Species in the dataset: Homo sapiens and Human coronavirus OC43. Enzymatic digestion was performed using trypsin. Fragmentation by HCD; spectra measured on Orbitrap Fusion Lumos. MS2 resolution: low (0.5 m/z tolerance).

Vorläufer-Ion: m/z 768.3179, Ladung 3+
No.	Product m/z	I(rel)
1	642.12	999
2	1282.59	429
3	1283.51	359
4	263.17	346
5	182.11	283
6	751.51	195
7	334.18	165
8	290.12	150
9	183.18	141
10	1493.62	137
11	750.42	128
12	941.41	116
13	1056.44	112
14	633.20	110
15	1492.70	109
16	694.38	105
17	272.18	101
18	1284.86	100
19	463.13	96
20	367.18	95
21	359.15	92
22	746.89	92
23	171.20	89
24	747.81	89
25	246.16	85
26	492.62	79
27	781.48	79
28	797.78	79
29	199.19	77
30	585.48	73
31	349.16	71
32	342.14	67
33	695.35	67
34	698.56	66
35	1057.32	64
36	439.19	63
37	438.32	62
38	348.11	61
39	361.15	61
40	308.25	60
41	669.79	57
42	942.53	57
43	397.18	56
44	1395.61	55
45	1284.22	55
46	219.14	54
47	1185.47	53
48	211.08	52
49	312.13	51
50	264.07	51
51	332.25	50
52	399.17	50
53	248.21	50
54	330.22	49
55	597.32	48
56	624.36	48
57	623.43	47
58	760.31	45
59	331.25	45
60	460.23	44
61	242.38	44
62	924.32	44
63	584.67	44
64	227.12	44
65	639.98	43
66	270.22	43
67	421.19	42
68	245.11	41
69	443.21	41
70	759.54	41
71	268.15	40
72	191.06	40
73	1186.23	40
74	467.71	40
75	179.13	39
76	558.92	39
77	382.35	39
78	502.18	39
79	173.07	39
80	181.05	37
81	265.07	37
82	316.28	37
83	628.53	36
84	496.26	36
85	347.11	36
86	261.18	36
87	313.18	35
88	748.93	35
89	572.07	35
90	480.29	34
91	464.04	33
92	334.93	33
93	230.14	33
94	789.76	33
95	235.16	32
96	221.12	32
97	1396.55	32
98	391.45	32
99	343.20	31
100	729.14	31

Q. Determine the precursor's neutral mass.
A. 2301.932 Da. Working: subtract the proton mass 1.00728 from the m/z, then multiply by 3.

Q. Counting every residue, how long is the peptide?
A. Residue count: 20.

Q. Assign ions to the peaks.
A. [(272.18, "y2 +PR"), (359.15, "y3 +S"), (496.26, "y4 +H"), (597.32, "y5 +T"), (694.38, "y6 +P"), (781.48, "y7 +S"), (941.41, "y8 +C(cam)"), (1056.44, "y9 +D"), (1185.47, "y10 +E"), (1282.59, "y11 +P"), (642.12, "y11++"), (1395.61, "y12 +L"), (1492.70, "y13 +P"), (746.89, "y13++"), (263.17, "b2 +DM(ox)"), (334.18, "b3 +A"), (463.13, "b4 +E"), (624.36, "b11++"), (245.11, "b2-H2O"), (235.16, "a2"), (633.20, "y11-NH3++ or y11-H2O++"), (464.04, "b4 13C"), (942.53, "y8 13C"), (1057.32, "y9 13C"), (1283.51, "y11 13C"), (1396.55, "y12 13C")]

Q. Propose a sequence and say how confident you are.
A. DM(ox)AEC(cam)STPLPEDC(cam)SPTHSPR
Confidence in the match: confident, 99%

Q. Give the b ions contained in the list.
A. b2, b3, b4 and b11.

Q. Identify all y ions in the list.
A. y2, y3, y4, y5, y6, y7, y8, y9, y10, y11, y12 and y13.

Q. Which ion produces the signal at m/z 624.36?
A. You are looking at b11++ at m/z 624.36, which corresponds to the first 11 residues (DMAECSTPLPE), charge 2+.